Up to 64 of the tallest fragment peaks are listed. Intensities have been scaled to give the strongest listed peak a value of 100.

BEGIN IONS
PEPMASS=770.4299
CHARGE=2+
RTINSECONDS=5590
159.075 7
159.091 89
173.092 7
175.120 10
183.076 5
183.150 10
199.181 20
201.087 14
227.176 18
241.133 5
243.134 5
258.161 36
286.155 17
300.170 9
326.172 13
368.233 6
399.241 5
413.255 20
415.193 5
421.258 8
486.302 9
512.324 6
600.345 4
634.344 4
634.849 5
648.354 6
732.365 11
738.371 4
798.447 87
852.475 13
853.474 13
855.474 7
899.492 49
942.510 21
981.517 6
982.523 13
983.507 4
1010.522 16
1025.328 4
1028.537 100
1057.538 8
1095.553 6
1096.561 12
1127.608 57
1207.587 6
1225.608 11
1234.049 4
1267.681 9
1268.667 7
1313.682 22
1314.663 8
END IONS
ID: LLWVETPTNPTLR
Certainty: 0.99
Modified residues: none
Calculated mass: 1538.8457 Da
Error: -0.3 ppm
Intensity explained: 68%
Bond coverage: 8 of 12
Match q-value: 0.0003
Labelled peaks: 159.09 is imm(W), 175.12 is y1, 199.18 is a2, 227.18 is b2, 258.16 is int. WV-28, 286.16 is int. WV, 300.17 is int. LW, 399.24 is int. LWV, 413.26 is b3, 486.30 is y4, 512.32 is b4, 600.35 is y5, 798.45 is y7, 899.49 is y8, 1010.52 is y9-18, 1028.54 is y9, 1127.61 is y10, 1313.68 is y11
Probably co-isolated: EALENEGFQVFVR, charge 2, m/z 769.39; its peaks: 201.09 is b2, 421.26 is y3, 852.48 is y7, 981.52 is y8, 1095.55 is y9

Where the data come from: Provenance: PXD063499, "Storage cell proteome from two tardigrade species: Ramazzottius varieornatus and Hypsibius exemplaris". The study's record names Ramazzottius varieornatus and Hypsibius exemplaris. Sample details: material: storage cells; treatment: starved 48 h. Proteins were cut into peptides with trypsin. Peptides were fragmented with HCD and the spectra were recorded on Orbitrap Exploris 480.